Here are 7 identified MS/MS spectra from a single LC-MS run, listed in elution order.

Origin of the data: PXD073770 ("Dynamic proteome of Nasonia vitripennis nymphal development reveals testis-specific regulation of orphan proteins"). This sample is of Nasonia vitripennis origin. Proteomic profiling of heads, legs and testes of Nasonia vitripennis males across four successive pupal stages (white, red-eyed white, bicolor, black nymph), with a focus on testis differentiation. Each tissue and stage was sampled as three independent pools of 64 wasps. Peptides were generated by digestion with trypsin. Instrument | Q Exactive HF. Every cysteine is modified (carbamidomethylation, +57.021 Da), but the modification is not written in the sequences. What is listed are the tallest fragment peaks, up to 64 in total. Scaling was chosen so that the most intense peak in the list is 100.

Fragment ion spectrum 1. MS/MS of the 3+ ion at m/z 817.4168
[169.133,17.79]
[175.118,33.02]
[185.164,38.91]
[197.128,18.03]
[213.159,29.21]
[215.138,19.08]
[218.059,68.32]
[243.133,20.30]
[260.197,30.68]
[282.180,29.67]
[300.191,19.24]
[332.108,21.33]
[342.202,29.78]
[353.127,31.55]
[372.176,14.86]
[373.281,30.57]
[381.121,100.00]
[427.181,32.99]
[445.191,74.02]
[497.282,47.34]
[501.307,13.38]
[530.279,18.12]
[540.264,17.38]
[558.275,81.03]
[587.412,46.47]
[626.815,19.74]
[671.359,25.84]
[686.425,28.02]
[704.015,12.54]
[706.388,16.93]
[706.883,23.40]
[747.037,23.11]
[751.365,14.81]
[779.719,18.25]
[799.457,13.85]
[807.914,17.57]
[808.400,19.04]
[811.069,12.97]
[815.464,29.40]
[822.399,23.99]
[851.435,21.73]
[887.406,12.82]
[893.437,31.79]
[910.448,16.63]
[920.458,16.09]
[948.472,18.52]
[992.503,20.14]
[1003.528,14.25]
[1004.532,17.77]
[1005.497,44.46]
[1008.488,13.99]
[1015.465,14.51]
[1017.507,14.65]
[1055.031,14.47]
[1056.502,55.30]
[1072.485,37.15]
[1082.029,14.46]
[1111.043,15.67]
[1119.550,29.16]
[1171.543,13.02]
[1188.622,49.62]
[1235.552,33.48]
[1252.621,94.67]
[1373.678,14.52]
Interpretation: IVEVNGHSLQGYSNHEAVEVLR, 0.99
Elemental formula: C106H168N32O35
Intensity explained: 24%
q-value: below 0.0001
Observed mass: 2449.229 Da
Residues whose order the peaks leave open: G6-H7, G11-H15, A17-V20
Assignments:
[169.133,17.79] = ?
[175.118,33.02] = y1
[185.164,38.91] = a2
[197.128,18.03] = ?
[213.159,29.21] = b2
[215.138,19.08] = ?
[218.059,68.32] = ?
[243.133,20.30] = ?
[260.197,30.68] = ?
[282.180,29.67] = ?
[300.191,19.24] = ?
[332.108,21.33] = ?
[342.202,29.78] = b3
[353.127,31.55] = ?
[372.176,14.86] = ?
[373.281,30.57] = ?
[381.121,100.00] = ?
[427.181,32.99] = ?
[445.191,74.02] = ?
[497.282,47.34] = ?
[501.307,13.38] = ?
[530.279,18.12] = b10-18^2+
[540.264,17.38] = ?
[558.275,81.03] = ?
[587.412,46.47] = ?
[626.815,19.74] = ?
[671.359,25.84] = ?
[686.425,28.02] = y6
[704.015,12.54] = ?
[706.388,16.93] = ?
[706.883,23.40] = ?
[747.037,23.11] = ?
[751.365,14.81] = y13^2+
[779.719,18.25] = y21^3+
[799.457,13.85] = ?
[807.914,17.57] = y14^2+
[808.400,19.04] = ?
[811.069,12.97] = ?
[815.464,29.40] = y7
[822.399,23.99] = ?
[851.435,21.73] = y15^2+
[887.406,12.82] = ?
[893.437,31.79] = ?
[910.448,16.63] = ?
[920.458,16.09] = ?
[948.472,18.52] = y17^2+
[992.503,20.14] = ?
[1003.528,14.25] = ?
[1004.532,17.77] = ?
[1005.497,44.46] = y18^2+
[1008.488,13.99] = ?
[1015.465,14.51] = ?
[1017.507,14.65] = ?
[1055.031,14.47] = y19^2+
[1056.502,55.30] = ?
[1072.485,37.15] = ?
[1082.029,14.46] = b20^2+
[1111.043,15.67] = y20-17^2+
[1119.550,29.16] = y20^2+
[1171.543,13.02] = ?
[1188.622,49.62] = ?
[1235.552,33.48] = ?
[1252.621,94.67] = ?
[1373.678,14.52] = y12
Probably mixed in: CGYPVYAAEQM[Oxidation]ISK, 2+, precursor 816.87. Ions: b2 = 218.059 | b3 = 381.121 | y7 = 822.399 | y8 = 893.437 | y9 = 1056.502 | y11 = 1252.621

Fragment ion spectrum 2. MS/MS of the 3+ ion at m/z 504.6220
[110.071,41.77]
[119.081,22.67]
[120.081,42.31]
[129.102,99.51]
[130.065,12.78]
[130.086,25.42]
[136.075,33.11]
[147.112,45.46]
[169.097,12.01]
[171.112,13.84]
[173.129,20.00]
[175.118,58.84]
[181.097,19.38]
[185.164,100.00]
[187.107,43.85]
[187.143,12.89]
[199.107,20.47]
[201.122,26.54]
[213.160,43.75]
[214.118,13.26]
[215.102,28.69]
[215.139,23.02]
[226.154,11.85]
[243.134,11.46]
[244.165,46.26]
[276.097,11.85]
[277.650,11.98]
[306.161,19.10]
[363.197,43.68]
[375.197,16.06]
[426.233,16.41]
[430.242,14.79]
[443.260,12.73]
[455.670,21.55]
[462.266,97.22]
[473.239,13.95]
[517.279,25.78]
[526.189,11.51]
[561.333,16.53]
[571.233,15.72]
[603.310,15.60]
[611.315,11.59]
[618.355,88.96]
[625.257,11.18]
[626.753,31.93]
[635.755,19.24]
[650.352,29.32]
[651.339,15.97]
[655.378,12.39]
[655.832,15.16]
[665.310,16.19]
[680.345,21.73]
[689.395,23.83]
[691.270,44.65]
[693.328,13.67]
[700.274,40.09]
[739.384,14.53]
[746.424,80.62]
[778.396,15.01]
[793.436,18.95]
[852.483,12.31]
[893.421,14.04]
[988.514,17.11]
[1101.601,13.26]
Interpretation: IVPTLNQGAGVVTSR, 0.99
Elemental formula: C65H114N20O21
Intensity explained: 32%
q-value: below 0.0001
Observed mass: 1510.844 Da
Residues whose order the peaks leave open: I1-V2, P3-T4, N6-G8, T13-S14
Assignments:
[110.071,41.77] = ?
[119.081,22.67] = ?
[120.081,42.31] = ?
[129.102,99.51] = ?
[130.065,12.78] = ?
[130.086,25.42] = ?
[136.075,33.11] = ?
[147.112,45.46] = ?
[169.097,12.01] = ?
[171.112,13.84] = ?
[173.129,20.00] = ?
[175.118,58.84] = y1
[181.097,19.38] = ?
[185.164,100.00] = a2
[187.107,43.85] = ?
[187.143,12.89] = ?
[199.107,20.47] = ?
[201.122,26.54] = ?
[213.160,43.75] = b2
[214.118,13.26] = ?
[215.102,28.69] = ?
[215.139,23.02] = ?
[226.154,11.85] = ?
[243.134,11.46] = ?
[244.165,46.26] = ?
[276.097,11.85] = ?
[277.650,11.98] = ?
[306.161,19.10] = ?
[363.197,43.68] = y3
[375.197,16.06] = ?
[426.233,16.41] = PTLN internal
[430.242,14.79] = ?
[443.260,12.73] = ?
[455.670,21.55] = ?
[462.266,97.22] = y4
[473.239,13.95] = ?
[517.279,25.78] = ?
[526.189,11.51] = ?
[561.333,16.53] = y5
[571.233,15.72] = ?
[603.310,15.60] = ?
[611.315,11.59] = PTLNQG internal
[618.355,88.96] = y6
[625.257,11.18] = ?
[626.753,31.93] = ?
[635.755,19.24] = ?
[650.352,29.32] = y13^2+
[651.339,15.97] = ?
[655.378,12.39] = ?
[655.832,15.16] = ?
[665.310,16.19] = ?
[680.345,21.73] = ?
[689.395,23.83] = y7
[691.270,44.65] = ?
[693.328,13.67] = ?
[700.274,40.09] = ?
[739.384,14.53] = ?
[746.424,80.62] = ?
[778.396,15.01] = ?
[793.436,18.95] = ?
[852.483,12.31] = ?
[893.421,14.04] = ?
[988.514,17.11] = y10
[1101.601,13.26] = y11

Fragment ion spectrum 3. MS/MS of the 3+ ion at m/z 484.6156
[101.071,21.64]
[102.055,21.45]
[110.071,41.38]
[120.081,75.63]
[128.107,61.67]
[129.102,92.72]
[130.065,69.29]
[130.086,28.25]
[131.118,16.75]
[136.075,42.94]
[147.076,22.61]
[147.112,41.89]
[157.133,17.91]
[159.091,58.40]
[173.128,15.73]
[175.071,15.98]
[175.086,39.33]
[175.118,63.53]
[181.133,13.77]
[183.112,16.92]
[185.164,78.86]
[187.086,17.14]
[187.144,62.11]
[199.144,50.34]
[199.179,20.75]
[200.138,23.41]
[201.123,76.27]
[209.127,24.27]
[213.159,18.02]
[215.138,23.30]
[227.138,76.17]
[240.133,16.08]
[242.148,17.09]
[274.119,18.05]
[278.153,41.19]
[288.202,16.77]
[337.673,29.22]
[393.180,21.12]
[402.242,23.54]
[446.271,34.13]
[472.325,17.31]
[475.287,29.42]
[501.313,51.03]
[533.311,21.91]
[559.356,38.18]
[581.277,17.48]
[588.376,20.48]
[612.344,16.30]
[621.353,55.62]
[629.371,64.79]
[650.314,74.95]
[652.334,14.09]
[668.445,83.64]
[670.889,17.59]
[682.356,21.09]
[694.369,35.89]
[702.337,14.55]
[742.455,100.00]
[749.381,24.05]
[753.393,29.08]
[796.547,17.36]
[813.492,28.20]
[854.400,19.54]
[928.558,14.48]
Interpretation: SSLVHQLQLSLAR, 0.90
Elemental formula: C63H110N20O19
Intensity explained: 13%
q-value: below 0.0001
Observed mass: 1450.825 Da
Residues whose order the peaks leave open: L3-V4, L7-Q8, S10-A12
Assignments:
[101.071,21.64] = imm Q
[102.055,21.45] = ?
[110.071,41.38] = imm H
[120.081,75.63] = ?
[128.107,61.67] = ?
[129.102,92.72] = ?
[130.065,69.29] = ?
[130.086,28.25] = ?
[131.118,16.75] = ?
[136.075,42.94] = ?
[147.076,22.61] = a2
[147.112,41.89] = ?
[157.133,17.91] = ?
[159.091,58.40] = ?
[173.128,15.73] = ?
[175.071,15.98] = b2
[175.086,39.33] = ?
[175.118,63.53] = y1
[181.133,13.77] = ?
[183.112,16.92] = ?
[185.164,78.86] = ?
[187.086,17.14] = ?
[187.144,62.11] = ?
[199.144,50.34] = ?
[199.179,20.75] = ?
[200.138,23.41] = ?
[201.123,76.27] = ?
[209.127,24.27] = ?
[213.159,18.02] = ?
[215.138,23.30] = ?
[227.138,76.17] = ?
[240.133,16.08] = ?
[242.148,17.09] = ?
[274.119,18.05] = ?
[278.153,41.19] = ?
[288.202,16.77] = ?
[337.673,29.22] = ?
[393.180,21.12] = ?
[402.242,23.54] = ?
[446.271,34.13] = y4
[472.325,17.31] = ?
[475.287,29.42] = ?
[501.313,51.03] = ?
[533.311,21.91] = y9^2+
[559.356,38.18] = y5
[581.277,17.48] = ?
[588.376,20.48] = ?
[612.344,16.30] = ?
[621.353,55.62] = ?
[629.371,64.79] = ?
[650.314,74.95] = ?
[652.334,14.09] = b6
[668.445,83.64] = ?
[670.889,17.59] = ?
[682.356,21.09] = ?
[694.369,35.89] = ?
[702.337,14.55] = ?
[742.455,100.00] = ?
[749.381,24.05] = ?
[753.393,29.08] = ?
[796.547,17.36] = ?
[813.492,28.20] = ?
[854.400,19.54] = ?
[928.558,14.48] = y8
Probably mixed in: SKNWWVGSIDMK, 3+, precursor 484.24. Ions: y1 = 147.112 | y2 = 278.153 | y3 = 393.180 | y6 = 650.314 | b5 = 702.337 | y7 = 749.381

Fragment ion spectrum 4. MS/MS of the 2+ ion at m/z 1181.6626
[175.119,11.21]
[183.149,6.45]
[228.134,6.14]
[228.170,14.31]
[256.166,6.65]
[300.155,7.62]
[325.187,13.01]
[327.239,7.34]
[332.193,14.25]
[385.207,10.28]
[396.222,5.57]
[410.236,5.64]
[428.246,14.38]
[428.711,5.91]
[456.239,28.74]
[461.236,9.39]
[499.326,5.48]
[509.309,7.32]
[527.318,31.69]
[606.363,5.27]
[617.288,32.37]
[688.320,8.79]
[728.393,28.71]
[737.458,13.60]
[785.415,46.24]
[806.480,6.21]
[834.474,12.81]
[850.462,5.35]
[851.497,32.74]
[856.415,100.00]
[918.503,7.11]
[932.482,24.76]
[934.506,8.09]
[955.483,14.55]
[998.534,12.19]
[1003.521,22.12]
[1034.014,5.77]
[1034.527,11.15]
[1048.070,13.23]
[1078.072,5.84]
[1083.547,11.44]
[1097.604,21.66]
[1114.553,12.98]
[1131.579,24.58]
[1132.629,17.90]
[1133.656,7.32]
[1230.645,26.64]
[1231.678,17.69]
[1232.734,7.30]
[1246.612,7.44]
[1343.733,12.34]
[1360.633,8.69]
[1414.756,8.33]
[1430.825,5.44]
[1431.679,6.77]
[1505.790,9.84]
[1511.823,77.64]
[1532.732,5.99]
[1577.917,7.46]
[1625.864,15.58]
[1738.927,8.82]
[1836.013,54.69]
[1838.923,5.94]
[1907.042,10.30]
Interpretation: VKVEAPLNPALVQAFGPGLENAK, 0.99
Elemental formula: C108H176N28O31
Intensity explained: 56%
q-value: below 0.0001
Observed mass: 2361.311 Da
Residues whose order the peaks leave open: V1-K2, P6-L7, P17-L19, N21-K23
Assignments:
[175.119,11.21] = ?
[183.149,6.45] = ?
[228.134,6.14] = LN internal
[228.170,14.31] = b2
[256.166,6.65] = ?
[300.155,7.62] = VEA internal
[325.187,13.01] = PLN internal
[327.239,7.34] = b3
[332.193,14.25] = y3
[385.207,10.28] = ?
[396.222,5.57] = APLN internal
[410.236,5.64] = ?
[428.246,14.38] = ?
[428.711,5.91] = ?
[456.239,28.74] = ?
[461.236,9.39] = y4
[499.326,5.48] = a5
[509.309,7.32] = b5-18
[527.318,31.69] = b5
[606.363,5.27] = b6-18
[617.288,32.37] = ?
[688.320,8.79] = ?
[728.393,28.71] = y7
[737.458,13.60] = b7
[785.415,46.24] = y8
[806.480,6.21] = ?
[834.474,12.81] = b8-17
[850.462,5.35] = ?
[851.497,32.74] = b8
[856.415,100.00] = ?
[918.503,7.11] = y18^2+
[932.482,24.76] = y9
[934.506,8.09] = ?
[955.483,14.55] = ?
[998.534,12.19] = ?
[1003.521,22.12] = y10
[1034.014,5.77] = ?
[1034.527,11.15] = ?
[1048.070,13.23] = ?
[1078.072,5.84] = ?
[1083.547,11.44] = ?
[1097.604,21.66] = ?
[1114.553,12.98] = y11-17
[1131.579,24.58] = y11
[1132.629,17.90] = ?
[1133.656,7.32] = ?
[1230.645,26.64] = y12
[1231.678,17.69] = ?
[1232.734,7.30] = ?
[1246.612,7.44] = ?
[1343.733,12.34] = y13
[1360.633,8.69] = ?
[1414.756,8.33] = y14
[1430.825,5.44] = b14
[1431.679,6.77] = ?
[1505.790,9.84] = ?
[1511.823,77.64] = y15
[1532.732,5.99] = ?
[1577.917,7.46] = b15
[1625.864,15.58] = y16
[1738.927,8.82] = ?
[1836.013,54.69] = y18
[1838.923,5.94] = ?
[1907.042,10.30] = y19

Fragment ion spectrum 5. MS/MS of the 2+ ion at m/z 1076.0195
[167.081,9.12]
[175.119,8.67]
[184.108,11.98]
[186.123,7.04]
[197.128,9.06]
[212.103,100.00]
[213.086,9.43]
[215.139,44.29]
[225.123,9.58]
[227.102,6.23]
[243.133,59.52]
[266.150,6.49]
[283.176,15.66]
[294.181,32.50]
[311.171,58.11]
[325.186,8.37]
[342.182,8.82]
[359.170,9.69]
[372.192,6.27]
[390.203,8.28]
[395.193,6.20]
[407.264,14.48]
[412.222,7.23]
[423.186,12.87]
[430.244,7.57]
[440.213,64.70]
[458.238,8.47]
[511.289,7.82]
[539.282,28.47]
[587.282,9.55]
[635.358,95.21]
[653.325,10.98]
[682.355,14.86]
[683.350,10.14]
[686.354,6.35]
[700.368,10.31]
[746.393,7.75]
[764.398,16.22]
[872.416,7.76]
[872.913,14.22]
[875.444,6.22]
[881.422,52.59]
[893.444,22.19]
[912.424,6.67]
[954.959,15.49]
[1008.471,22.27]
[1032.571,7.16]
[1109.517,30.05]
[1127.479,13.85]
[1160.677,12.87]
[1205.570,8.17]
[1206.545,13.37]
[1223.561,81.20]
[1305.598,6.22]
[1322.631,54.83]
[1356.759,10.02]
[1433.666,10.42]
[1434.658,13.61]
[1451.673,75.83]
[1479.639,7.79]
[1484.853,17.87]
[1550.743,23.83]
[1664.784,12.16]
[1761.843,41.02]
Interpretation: ELFPNVEVNTDEEPMLFK, 0.99
Elemental formula: C97H147N21O32S
Intensity explained: 83%
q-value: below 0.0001
Observed mass: 2150.024 Da
Residues whose order the peaks leave open: E1-L2, P14-M15, F17-K18
Assignments:
[167.081,9.12] = ?
[175.119,8.67] = ?
[184.108,11.98] = PN-28 internal
[186.123,7.04] = ?
[197.128,9.06] = ?
[212.103,100.00] = PN internal
[213.086,9.43] = ?
[215.139,44.29] = a2
[225.123,9.58] = b2-18
[227.102,6.23] = EP internal
[243.133,59.52] = b2
[266.150,6.49] = ?
[283.176,15.66] = ?
[294.181,32.50] = y2
[311.171,58.11] = PNV internal
[325.186,8.37] = ?
[342.182,8.82] = PML internal
[359.170,9.69] = FPN internal
[372.192,6.27] = b3-18
[390.203,8.28] = b3
[395.193,6.20] = ?
[407.264,14.48] = y3
[412.222,7.23] = ?
[423.186,12.87] = ?
[430.244,7.57] = ?
[440.213,64.70] = PNVE internal
[458.238,8.47] = FPNV internal
[511.289,7.82] = ?
[539.282,28.47] = PNVEV internal
[587.282,9.55] = ?
[635.358,95.21] = y5
[653.325,10.98] = PNVEVN internal
[682.355,14.86] = b6-18
[683.350,10.14] = ?
[686.354,6.35] = ?
[700.368,10.31] = b6
[746.393,7.75] = y6-18
[764.398,16.22] = y6
[872.416,7.76] = y15-18^2+
[872.913,14.22] = y15-17^2+
[875.444,6.22] = ?
[881.422,52.59] = y15^2+
[893.444,22.19] = y7
[912.424,6.67] = ?
[954.959,15.49] = y16^2+
[1008.471,22.27] = y8
[1032.571,7.16] = ?
[1109.517,30.05] = y9
[1127.479,13.85] = ?
[1160.677,12.87] = ?
[1205.570,8.17] = ?
[1206.545,13.37] = y10-17
[1223.561,81.20] = y10
[1305.598,6.22] = y11-17
[1322.631,54.83] = y11
[1356.759,10.02] = ?
[1433.666,10.42] = y12-18
[1434.658,13.61] = y12-17
[1451.673,75.83] = y12
[1479.639,7.79] = ?
[1484.853,17.87] = ?
[1550.743,23.83] = y13
[1664.784,12.16] = y14
[1761.843,41.02] = y15

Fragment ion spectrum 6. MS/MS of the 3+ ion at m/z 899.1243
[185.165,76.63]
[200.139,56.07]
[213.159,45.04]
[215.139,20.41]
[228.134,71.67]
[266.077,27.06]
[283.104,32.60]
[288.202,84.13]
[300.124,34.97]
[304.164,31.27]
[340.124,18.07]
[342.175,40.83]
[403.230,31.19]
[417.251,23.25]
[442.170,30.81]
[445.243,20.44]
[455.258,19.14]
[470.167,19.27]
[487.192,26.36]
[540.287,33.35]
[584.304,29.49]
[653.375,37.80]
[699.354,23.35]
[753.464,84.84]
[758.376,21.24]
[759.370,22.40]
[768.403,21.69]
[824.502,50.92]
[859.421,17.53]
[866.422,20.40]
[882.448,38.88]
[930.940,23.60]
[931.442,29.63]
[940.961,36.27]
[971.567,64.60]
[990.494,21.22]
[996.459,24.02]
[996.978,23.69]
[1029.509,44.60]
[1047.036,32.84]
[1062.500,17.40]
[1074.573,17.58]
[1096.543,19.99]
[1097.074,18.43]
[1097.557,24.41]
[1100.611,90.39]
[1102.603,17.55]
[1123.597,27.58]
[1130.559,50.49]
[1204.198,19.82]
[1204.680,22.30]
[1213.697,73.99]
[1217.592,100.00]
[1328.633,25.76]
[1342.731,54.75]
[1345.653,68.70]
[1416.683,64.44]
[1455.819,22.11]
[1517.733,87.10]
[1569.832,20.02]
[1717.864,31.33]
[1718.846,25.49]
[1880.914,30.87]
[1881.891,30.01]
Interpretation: NGQGFVLVYSITAQSTFNDLHDLR, 0.99
Elemental formula: C120H183N33O38
Intensity explained: 50%
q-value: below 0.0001
Observed mass: 2694.351 Da
Residues whose order the peaks leave open: N1-V6, S10-I11, L23-R24
Assignments:
[185.165,76.63] = VL-28 internal
[200.139,56.07] = ?
[213.159,45.04] = VL internal
[215.139,20.41] = IT internal
[228.134,71.67] = ?
[266.077,27.06] = ?
[283.104,32.60] = b3-17
[288.202,84.13] = y2
[300.124,34.97] = ?
[304.164,31.27] = GFV internal
[340.124,18.07] = b4-17
[342.175,40.83] = ?
[403.230,31.19] = y3
[417.251,23.25] = GFVL internal
[442.170,30.81] = ?
[445.243,20.44] = ?
[455.258,19.14] = ?
[470.167,19.27] = ?
[487.192,26.36] = b5-17
[540.287,33.35] = y4
[584.304,29.49] = ?
[653.375,37.80] = y5
[699.354,23.35] = b7-17
[753.464,84.84] = ?
[758.376,21.24] = ?
[759.370,22.40] = y13^2+
[768.403,21.69] = y6
[824.502,50.92] = ?
[859.421,17.53] = y15^2+
[866.422,20.40] = ?
[882.448,38.88] = y7
[930.940,23.60] = ?
[931.442,29.63] = ?
[940.961,36.27] = y16^2+
[971.567,64.60] = ?
[990.494,21.22] = y17^2+
[996.459,24.02] = ?
[996.978,23.69] = ?
[1029.509,44.60] = y8
[1047.036,32.84] = y18^2+
[1062.500,17.40] = ?
[1074.573,17.58] = ?
[1096.543,19.99] = ?
[1097.074,18.43] = ?
[1097.557,24.41] = ?
[1100.611,90.39] = ?
[1102.603,17.55] = ?
[1123.597,27.58] = ?
[1130.559,50.49] = y9
[1204.198,19.82] = ?
[1204.680,22.30] = ?
[1213.697,73.99] = ?
[1217.592,100.00] = y10
[1328.633,25.76] = y11-17
[1342.731,54.75] = ?
[1345.653,68.70] = y11
[1416.683,64.44] = y12
[1455.819,22.11] = ?
[1517.733,87.10] = y13
[1569.832,20.02] = ?
[1717.864,31.33] = y15
[1718.846,25.49] = ?
[1880.914,30.87] = y16
[1881.891,30.01] = ?

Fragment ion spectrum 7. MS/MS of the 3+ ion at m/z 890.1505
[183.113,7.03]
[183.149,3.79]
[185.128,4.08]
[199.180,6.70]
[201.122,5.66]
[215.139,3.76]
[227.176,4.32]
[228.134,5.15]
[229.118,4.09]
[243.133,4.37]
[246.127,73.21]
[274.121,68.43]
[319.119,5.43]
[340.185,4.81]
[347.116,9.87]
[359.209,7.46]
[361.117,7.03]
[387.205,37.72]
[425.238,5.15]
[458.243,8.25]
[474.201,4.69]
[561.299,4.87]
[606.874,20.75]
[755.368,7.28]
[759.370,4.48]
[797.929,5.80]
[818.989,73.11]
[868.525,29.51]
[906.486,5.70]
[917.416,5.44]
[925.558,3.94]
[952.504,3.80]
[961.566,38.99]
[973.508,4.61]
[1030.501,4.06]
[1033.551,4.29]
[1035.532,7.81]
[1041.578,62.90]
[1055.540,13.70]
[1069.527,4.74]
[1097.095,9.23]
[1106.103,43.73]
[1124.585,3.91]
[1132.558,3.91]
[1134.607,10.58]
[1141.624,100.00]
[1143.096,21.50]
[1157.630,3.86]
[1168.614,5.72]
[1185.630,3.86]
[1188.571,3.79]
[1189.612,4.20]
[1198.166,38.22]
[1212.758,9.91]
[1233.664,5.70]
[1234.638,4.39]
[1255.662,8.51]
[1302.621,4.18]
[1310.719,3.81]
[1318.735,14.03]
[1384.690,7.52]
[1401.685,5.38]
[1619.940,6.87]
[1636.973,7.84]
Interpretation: CLIAECWVPVLDIETIQLALRR, 0.90
Elemental formula: C119H198N32O33S2
Intensity explained: 76%
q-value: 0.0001
Observed mass: 2667.430 Da
Residues whose order the peaks leave open: C1-L2, P9-D12, I13-R22
Assignments:
[183.113,7.03] = ?
[183.149,3.79] = ?
[185.128,4.08] = IA internal
[199.180,6.70] = LI-28 internal
[201.122,5.66] = LD-28 internal
[215.139,3.76] = TI internal
[227.176,4.32] = LI internal
[228.134,5.15] = ?
[229.118,4.09] = LD internal
[243.133,4.37] = IE internal
[246.127,73.21] = a2
[274.121,68.43] = b2
[319.119,5.43] = ?
[340.185,4.81] = ?
[347.116,9.87] = CW internal
[359.209,7.46] = a3
[361.117,7.03] = AEC internal
[387.205,37.72] = b3
[425.238,5.15] = PVLD internal
[458.243,8.25] = b4
[474.201,4.69] = IAEC internal
[561.299,4.87] = ?
[606.874,20.75] = y10^2+
[755.368,7.28] = ?
[759.370,4.48] = ?
[797.929,5.80] = ?
[818.989,73.11] = y14^2+
[868.525,29.51] = y15^2+
[906.486,5.70] = ?
[917.416,5.44] = ?
[925.558,3.94] = ?
[952.504,3.80] = ?
[961.566,38.99] = y16^2+
[973.508,4.61] = ?
[1030.501,4.06] = ?
[1033.551,4.29] = ?
[1035.532,7.81] = ?
[1041.578,62.90] = y17^2+
[1055.540,13.70] = ?
[1069.527,4.74] = ?
[1097.095,9.23] = y18-18^2+
[1106.103,43.73] = y18^2+
[1124.585,3.91] = ?
[1132.558,3.91] = ?
[1134.607,10.58] = ?
[1141.624,100.00] = y19^2+
[1143.096,21.50] = ?
[1157.630,3.86] = ?
[1168.614,5.72] = ?
[1185.630,3.86] = ?
[1188.571,3.79] = ?
[1189.612,4.20] = ?
[1198.166,38.22] = y20^2+
[1212.758,9.91] = y10
[1233.664,5.70] = ?
[1234.638,4.39] = ?
[1255.662,8.51] = ?
[1302.621,4.18] = ?
[1310.719,3.81] = ?
[1318.735,14.03] = ?
[1384.690,7.52] = ?
[1401.685,5.38] = ?
[1619.940,6.87] = y14-17
[1636.973,7.84] = y14